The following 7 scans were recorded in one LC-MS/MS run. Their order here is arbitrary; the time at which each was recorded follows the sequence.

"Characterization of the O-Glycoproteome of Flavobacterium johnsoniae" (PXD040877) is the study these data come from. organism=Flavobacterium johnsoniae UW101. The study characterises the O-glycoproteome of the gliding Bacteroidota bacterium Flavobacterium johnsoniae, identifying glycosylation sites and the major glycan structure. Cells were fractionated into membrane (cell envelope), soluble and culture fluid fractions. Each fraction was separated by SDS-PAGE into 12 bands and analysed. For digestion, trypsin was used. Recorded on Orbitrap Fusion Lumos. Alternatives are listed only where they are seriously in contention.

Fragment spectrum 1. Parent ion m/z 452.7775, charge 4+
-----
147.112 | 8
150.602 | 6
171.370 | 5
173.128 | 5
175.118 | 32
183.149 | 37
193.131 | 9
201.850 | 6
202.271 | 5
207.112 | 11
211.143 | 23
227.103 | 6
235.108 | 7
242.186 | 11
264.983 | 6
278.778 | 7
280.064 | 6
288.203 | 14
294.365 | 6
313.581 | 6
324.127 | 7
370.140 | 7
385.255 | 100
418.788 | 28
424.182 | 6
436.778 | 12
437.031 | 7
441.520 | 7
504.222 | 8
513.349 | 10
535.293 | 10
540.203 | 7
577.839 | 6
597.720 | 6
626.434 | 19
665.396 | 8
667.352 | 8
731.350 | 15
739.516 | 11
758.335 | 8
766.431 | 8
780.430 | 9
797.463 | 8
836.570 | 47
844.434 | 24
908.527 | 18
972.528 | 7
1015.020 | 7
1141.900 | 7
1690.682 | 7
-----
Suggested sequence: AM[Oxidation]RELNIKPIIKPIR
Confidence: near certain, 99%
Other contenders: none
Peak labels:
-----
147.112 | 8 = n/a
150.602 | 6 = n/a
171.370 | 5 = n/a
173.128 | 5 = n/a
175.118 | 32 = y_1+
183.149 | 37 = PI-CO internal
193.131 | 9 = y_3++
201.850 | 6 = n/a
202.271 | 5 = n/a
207.112 | 11 = n/a
211.143 | 23 = PI internal
227.103 | 6 = n/a
235.108 | 7 = n/a
242.186 | 11 = IK internal
264.983 | 6 = n/a
278.778 | 7 = n/a
280.064 | 6 = n/a
288.203 | 14 = y_2+
294.365 | 6 = n/a
313.581 | 6 = n/a
324.127 | 7 = n/a
370.140 | 7 = n/a
385.255 | 100 = y_3+
418.788 | 28 = y_7++
424.182 | 6 = n/a
436.778 | 12 = parent-CH4SO++++
437.031 | 7 = parent-CH4SO++++ iso1
441.520 | 7 = n/a
504.222 | 8 = b_4+
513.349 | 10 = y_4+
535.293 | 10 = b_9++
540.203 | 7 = n/a
577.839 | 6 = n/a
597.720 | 6 = n/a
626.434 | 19 = y_5+
665.396 | 8 = n/a
667.352 | 8 = b_6-CH4SO+
731.350 | 15 = b_6+
739.516 | 11 = y_6+
758.335 | 8 = n/a
766.431 | 8 = n/a
780.430 | 9 = b_7-CH4SO+
797.463 | 8 = n/a
836.570 | 47 = y_7+
844.434 | 24 = b_7+
908.527 | 18 = b_8-CH4SO+
972.528 | 7 = b_8+
1015.020 | 7 = n/a
1141.900 | 7 = n/a
1690.682 | 7 = n/a
-----
Eluted at 28.9 min

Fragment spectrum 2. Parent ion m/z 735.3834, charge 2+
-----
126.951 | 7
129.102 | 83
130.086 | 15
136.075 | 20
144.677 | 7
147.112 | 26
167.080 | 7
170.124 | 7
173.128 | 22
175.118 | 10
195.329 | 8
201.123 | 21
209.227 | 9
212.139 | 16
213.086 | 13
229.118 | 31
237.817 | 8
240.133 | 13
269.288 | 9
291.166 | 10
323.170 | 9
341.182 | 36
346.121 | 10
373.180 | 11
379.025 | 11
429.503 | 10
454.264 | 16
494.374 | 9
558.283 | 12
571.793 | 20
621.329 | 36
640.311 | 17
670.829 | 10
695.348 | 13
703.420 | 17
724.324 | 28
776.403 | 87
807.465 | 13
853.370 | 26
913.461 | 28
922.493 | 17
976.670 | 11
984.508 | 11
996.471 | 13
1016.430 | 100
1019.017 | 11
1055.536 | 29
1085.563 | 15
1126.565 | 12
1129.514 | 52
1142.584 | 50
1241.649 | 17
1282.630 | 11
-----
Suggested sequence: LDVGYDQFKEKK
Confidence: near certain, 99%
Other contenders: none
Peak labels:
-----
126.951 | 7 = n/a
129.102 | 83 = y_1-H2O+
130.086 | 15 = y_1-NH3+
136.075 | 20 = imm(Y)
144.677 | 7 = n/a
147.112 | 26 = y_1+
167.080 | 7 = n/a
170.124 | 7 = n/a
173.128 | 22 = n/a
175.118 | 10 = n/a
195.329 | 8 = n/a
201.123 | 21 = a_2+
209.227 | 9 = n/a
212.139 | 16 = n/a
213.086 | 13 = n/a
229.118 | 31 = b_2+
237.817 | 8 = n/a
240.133 | 13 = n/a
269.288 | 9 = n/a
291.166 | 10 = n/a
323.170 | 9 = n/a
341.182 | 36 = n/a
346.121 | 10 = n/a
373.180 | 11 = n/a
379.025 | 11 = n/a
429.503 | 10 = n/a
454.264 | 16 = n/a
494.374 | 9 = n/a
558.283 | 12 = n/a
571.793 | 20 = y_9++
621.329 | 36 = y_10++
640.311 | 17 = n/a
670.829 | 10 = n/a
695.348 | 13 = n/a
703.420 | 17 = n/a
724.324 | 28 = n/a
776.403 | 87 = n/a
807.465 | 13 = y_6+
853.370 | 26 = n/a
913.461 | 28 = n/a
922.493 | 17 = y_7+
976.670 | 11 = n/a
984.508 | 11 = n/a
996.471 | 13 = n/a
1016.430 | 100 = n/a
1019.017 | 11 = n/a
1055.536 | 29 = n/a
1085.563 | 15 = y_8+
1126.565 | 12 = n/a
1129.514 | 52 = n/a
1142.584 | 50 = y_9+
1241.649 | 17 = y_10+
1282.630 | 11 = n/a
-----
Apparently also in the isolation window: GSSLAAAHPFAATGGR [z=2] - 175.118: y_1+ | 558.283: b_7+ | 695.348: b_8+ | 776.403: y_8+ | 913.461: y_9+ | 1055.536: y_11+ | 1126.565: y_12+
Eluted at 26.9 min

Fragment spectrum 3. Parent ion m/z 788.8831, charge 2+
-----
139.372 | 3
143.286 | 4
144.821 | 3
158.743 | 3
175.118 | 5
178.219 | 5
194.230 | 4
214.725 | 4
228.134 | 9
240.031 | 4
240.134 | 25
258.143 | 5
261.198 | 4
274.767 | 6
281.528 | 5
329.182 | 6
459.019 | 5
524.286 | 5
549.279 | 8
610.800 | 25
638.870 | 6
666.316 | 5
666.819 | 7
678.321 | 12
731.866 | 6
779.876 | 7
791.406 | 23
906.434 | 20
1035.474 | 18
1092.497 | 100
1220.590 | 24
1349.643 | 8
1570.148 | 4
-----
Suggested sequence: GGIEKGEDIEATAMR
Confidence: near certain, 99%
Other contenders: none
Peak labels:
-----
139.372 | 3 = n/a
143.286 | 4 = n/a
144.821 | 3 = n/a
158.743 | 3 = n/a
175.118 | 5 = y_1+
178.219 | 5 = n/a
194.230 | 4 = n/a
214.725 | 4 = n/a
228.134 | 9 = b_3+
240.031 | 4 = n/a
240.134 | 25 = EK-H2O internal
258.143 | 5 = EK internal
261.198 | 4 = n/a
274.767 | 6 = n/a
281.528 | 5 = n/a
329.182 | 6 = n/a
459.019 | 5 = n/a
524.286 | 5 = b_6-H2O+
549.279 | 8 = y_5+
610.800 | 25 = y_11++
638.870 | 6 = n/a
666.316 | 5 = y_12-H2O++
666.819 | 7 = y_12-H2O++ iso1
678.321 | 12 = y_6+
731.866 | 6 = y_13++
779.876 | 7 = parent-H2O++
791.406 | 23 = y_7+
906.434 | 20 = y_8+
1035.474 | 18 = y_9+
1092.497 | 100 = y_10+
1220.590 | 24 = y_11+
1349.643 | 8 = y_12+
1570.148 | 4 = n/a
-----
Eluted at 28.2 min

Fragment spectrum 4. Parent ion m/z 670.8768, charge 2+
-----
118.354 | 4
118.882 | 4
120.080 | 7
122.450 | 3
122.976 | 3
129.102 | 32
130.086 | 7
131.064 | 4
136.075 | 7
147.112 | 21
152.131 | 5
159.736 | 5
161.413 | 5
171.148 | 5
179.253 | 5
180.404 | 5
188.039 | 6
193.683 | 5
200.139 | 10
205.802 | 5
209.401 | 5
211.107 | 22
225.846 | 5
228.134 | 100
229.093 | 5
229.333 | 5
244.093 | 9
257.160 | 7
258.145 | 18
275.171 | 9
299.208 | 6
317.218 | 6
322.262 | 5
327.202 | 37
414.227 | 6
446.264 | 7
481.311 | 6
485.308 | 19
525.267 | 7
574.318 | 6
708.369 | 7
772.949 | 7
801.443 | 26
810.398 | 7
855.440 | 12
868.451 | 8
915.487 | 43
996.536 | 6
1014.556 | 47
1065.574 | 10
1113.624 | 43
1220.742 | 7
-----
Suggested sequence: VQVVNGGLQEAVK
Confidence: near certain, 99%
Other contenders: none
Peak labels:
-----
118.354 | 4 = n/a
118.882 | 4 = n/a
120.080 | 7 = n/a
122.450 | 3 = n/a
122.976 | 3 = n/a
129.102 | 32 = y_1-H2O+
130.086 | 7 = y_1-NH3+
131.064 | 4 = n/a
136.075 | 7 = n/a
147.112 | 21 = y_1+
152.131 | 5 = n/a
159.736 | 5 = n/a
161.413 | 5 = n/a
171.148 | 5 = n/a
179.253 | 5 = n/a
180.404 | 5 = n/a
188.039 | 6 = n/a
193.683 | 5 = n/a
200.139 | 10 = a_2+
205.802 | 5 = n/a
209.401 | 5 = n/a
211.107 | 22 = b_2-NH3+
225.846 | 5 = n/a
228.134 | 100 = b_2+
229.093 | 5 = NGG internal
229.333 | 5 = n/a
244.093 | 9 = n/a
257.160 | 7 = n/a
258.145 | 18 = n/a
275.171 | 9 = n/a
299.208 | 6 = a_3+
317.218 | 6 = y_3+
322.262 | 5 = n/a
327.202 | 37 = b_3+
414.227 | 6 = n/a
446.264 | 7 = y_4+
481.311 | 6 = n/a
485.308 | 19 = n/a
525.267 | 7 = n/a
574.318 | 6 = y_5+
708.369 | 7 = n/a
772.949 | 7 = n/a
801.443 | 26 = y_8+
810.398 | 7 = n/a
855.440 | 12 = n/a
868.451 | 8 = n/a
915.487 | 43 = y_9+
996.536 | 6 = y_10-H2O+
1014.556 | 47 = y_10+
1065.574 | 10 = n/a
1113.624 | 43 = y_11+
1220.742 | 7 = n/a
-----
Apparently also in the isolation window: KAVVM[Oxidation]YFPIQK [z=2] - 275.171: y_2+ | 485.308: y_4+ | 708.369: b_6+ | 855.440: b_7+ | 1065.574: b_9+
Eluted at 31.3 min

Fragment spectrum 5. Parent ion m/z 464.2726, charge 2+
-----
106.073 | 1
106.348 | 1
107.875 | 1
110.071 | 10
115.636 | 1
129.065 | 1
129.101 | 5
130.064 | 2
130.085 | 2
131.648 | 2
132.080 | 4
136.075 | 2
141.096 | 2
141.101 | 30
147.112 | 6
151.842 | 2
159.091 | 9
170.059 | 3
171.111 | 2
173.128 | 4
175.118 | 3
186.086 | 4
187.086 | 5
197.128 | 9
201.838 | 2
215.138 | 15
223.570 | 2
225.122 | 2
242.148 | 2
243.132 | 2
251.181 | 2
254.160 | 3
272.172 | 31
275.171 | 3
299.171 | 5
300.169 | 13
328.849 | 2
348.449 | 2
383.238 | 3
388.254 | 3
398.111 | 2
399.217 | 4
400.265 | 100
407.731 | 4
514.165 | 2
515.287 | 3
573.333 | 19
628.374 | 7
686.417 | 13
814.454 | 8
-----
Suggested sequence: IWLDPRK
Confidence: near certain, 98%
Other contenders: none
Peak labels:
-----
106.073 | 1 = n/a
106.348 | 1 = n/a
107.875 | 1 = n/a
110.071 | 10 = n/a
115.636 | 1 = n/a
129.065 | 1 = n/a
129.101 | 5 = y_1-H2O+
130.064 | 2 = n/a
130.085 | 2 = y_1-NH3+
131.648 | 2 = n/a
132.080 | 4 = n/a
136.075 | 2 = n/a
141.096 | 2 = n/a
141.101 | 30 = n/a
147.112 | 6 = y_1+
151.842 | 2 = n/a
159.091 | 9 = imm(W)
170.059 | 3 = n/a
171.111 | 2 = n/a
173.128 | 4 = n/a
175.118 | 3 = n/a
186.086 | 4 = n/a
187.086 | 5 = n/a
197.128 | 9 = n/a
201.838 | 2 = n/a
215.138 | 15 = n/a
223.570 | 2 = n/a
225.122 | 2 = n/a
242.148 | 2 = n/a
243.132 | 2 = n/a
251.181 | 2 = n/a
254.160 | 3 = PR internal
272.172 | 31 = a_2+
275.171 | 3 = n/a
299.171 | 5 = n/a
300.169 | 13 = b_2+
328.849 | 2 = n/a
348.449 | 2 = n/a
383.238 | 3 = y_3-NH3+
388.254 | 3 = n/a
398.111 | 2 = n/a
399.217 | 4 = y_6-NH3++
400.265 | 100 = y_3+
407.731 | 4 = y_6++
514.165 | 2 = n/a
515.287 | 3 = y_4+
573.333 | 19 = n/a
628.374 | 7 = y_5+
686.417 | 13 = n/a
814.454 | 8 = y_6+
-----
Eluted at 28.8 min

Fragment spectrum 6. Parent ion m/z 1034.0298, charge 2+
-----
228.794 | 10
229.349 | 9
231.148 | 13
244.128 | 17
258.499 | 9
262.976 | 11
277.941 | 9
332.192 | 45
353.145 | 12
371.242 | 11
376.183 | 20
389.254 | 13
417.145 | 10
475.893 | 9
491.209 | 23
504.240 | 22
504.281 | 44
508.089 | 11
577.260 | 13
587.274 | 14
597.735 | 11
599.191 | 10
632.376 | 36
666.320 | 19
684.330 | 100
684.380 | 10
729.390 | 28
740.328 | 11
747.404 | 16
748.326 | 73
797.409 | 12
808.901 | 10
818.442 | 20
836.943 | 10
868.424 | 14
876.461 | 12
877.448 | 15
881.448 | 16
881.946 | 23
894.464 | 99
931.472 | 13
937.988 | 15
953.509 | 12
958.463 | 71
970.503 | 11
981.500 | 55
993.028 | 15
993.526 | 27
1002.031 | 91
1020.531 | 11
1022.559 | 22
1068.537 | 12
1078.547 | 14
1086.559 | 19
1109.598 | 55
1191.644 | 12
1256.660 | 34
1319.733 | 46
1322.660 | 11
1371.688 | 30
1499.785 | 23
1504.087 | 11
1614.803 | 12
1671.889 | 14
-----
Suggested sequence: KLFDKDAYKPLPM[Oxidation]GDGQK
Confidence: near certain, 99%
Other contenders: none
Peak labels:
-----
228.794 | 10 = n/a
229.349 | 9 = n/a
231.148 | 13 = n/a
244.128 | 17 = n/a
258.499 | 9 = n/a
262.976 | 11 = n/a
277.941 | 9 = n/a
332.192 | 45 = y_3+
353.145 | 12 = n/a
371.242 | 11 = b_3-H2O+
376.183 | 20 = LFD internal
389.254 | 13 = b_3+
417.145 | 10 = PM[Oxidation]GD internal
475.893 | 9 = n/a
491.209 | 23 = n/a
504.240 | 22 = y_5+
504.281 | 44 = b_4+
508.089 | 11 = n/a
577.260 | 13 = n/a
587.274 | 14 = y_6-CH4SO+
597.735 | 11 = n/a
599.191 | 10 = n/a
632.376 | 36 = b_5+
666.320 | 19 = n/a
684.330 | 100 = y_7-CH4SO+
684.380 | 10 = n/a
729.390 | 28 = b_6-H2O+
740.328 | 11 = n/a
747.404 | 16 = b_6+
748.326 | 73 = y_7+
797.409 | 12 = y_8-CH4SO+
808.901 | 10 = n/a
818.442 | 20 = b_7+
836.943 | 10 = n/a
868.424 | 14 = n/a
876.461 | 12 = n/a
877.448 | 15 = n/a
881.448 | 16 = n/a
881.946 | 23 = n/a
894.464 | 99 = y_9-CH4SO+
931.472 | 13 = n/a
937.988 | 15 = n/a
953.509 | 12 = a_8+
958.463 | 71 = y_9+
970.503 | 11 = n/a
981.500 | 55 = b_8+
993.028 | 15 = n/a
993.526 | 27 = n/a
1002.031 | 91 = parent-CH4SO++
1020.531 | 11 = n/a
1022.559 | 22 = y_10-CH4SO+
1068.537 | 12 = n/a
1078.547 | 14 = n/a
1086.559 | 19 = y_10+
1109.598 | 55 = b_9+
1191.644 | 12 = n/a
1256.660 | 34 = y_12-CH4SO+
1319.733 | 46 = b_11+
1322.660 | 11 = n/a
1371.688 | 30 = y_13-CH4SO+
1499.785 | 23 = y_14-CH4SO+
1504.087 | 11 = n/a
1614.803 | 12 = y_15-CH4SO+
1671.889 | 14 = n/a
-----
Eluted at 26.8 min

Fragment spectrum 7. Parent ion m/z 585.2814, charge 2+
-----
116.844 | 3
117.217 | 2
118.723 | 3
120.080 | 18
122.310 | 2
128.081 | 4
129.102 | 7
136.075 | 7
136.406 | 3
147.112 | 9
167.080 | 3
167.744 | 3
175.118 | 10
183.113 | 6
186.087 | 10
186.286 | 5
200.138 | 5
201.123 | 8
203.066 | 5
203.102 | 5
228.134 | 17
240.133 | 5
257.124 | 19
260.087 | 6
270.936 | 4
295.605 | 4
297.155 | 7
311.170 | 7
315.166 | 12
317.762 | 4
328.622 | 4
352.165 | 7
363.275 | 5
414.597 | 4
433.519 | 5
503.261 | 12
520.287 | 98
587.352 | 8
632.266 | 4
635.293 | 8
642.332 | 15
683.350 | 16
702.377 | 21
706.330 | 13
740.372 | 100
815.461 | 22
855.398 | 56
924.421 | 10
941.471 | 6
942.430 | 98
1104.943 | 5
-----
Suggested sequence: GGLSDGYPTFR
Confidence: near certain, 99%
Other contenders: none
Peak labels:
-----
116.844 | 3 = n/a
117.217 | 2 = n/a
118.723 | 3 = n/a
120.080 | 18 = imm(F)
122.310 | 2 = n/a
128.081 | 4 = n/a
129.102 | 7 = n/a
136.075 | 7 = imm(Y)
136.406 | 3 = n/a
147.112 | 9 = n/a
167.080 | 3 = n/a
167.744 | 3 = n/a
175.118 | 10 = y_1+
183.113 | 6 = LS-H2O internal
186.087 | 10 = n/a
186.286 | 5 = n/a
200.138 | 5 = a_3+
201.123 | 8 = LS internal
203.066 | 5 = SD internal
203.102 | 5 = n/a
228.134 | 17 = b_3+
240.133 | 5 = n/a
257.124 | 19 = n/a
260.087 | 6 = SDG internal
270.936 | 4 = n/a
295.605 | 4 = n/a
297.155 | 7 = b_4-H2O+
311.170 | 7 = n/a
315.166 | 12 = b_4+
317.762 | 4 = n/a
328.622 | 4 = n/a
352.165 | 7 = n/a
363.275 | 5 = n/a
414.597 | 4 = n/a
433.519 | 5 = n/a
503.261 | 12 = y_4-NH3+
520.287 | 98 = y_4+
587.352 | 8 = n/a
632.266 | 4 = b_7-H2O+
635.293 | 8 = n/a
642.332 | 15 = n/a
683.350 | 16 = y_5+
702.377 | 21 = n/a
706.330 | 13 = n/a
740.372 | 100 = y_6+
815.461 | 22 = n/a
855.398 | 56 = y_7+
924.421 | 10 = y_8-H2O+
941.471 | 6 = n/a
942.430 | 98 = y_8+
1104.943 | 5 = n/a
-----
Eluted at 34.2 min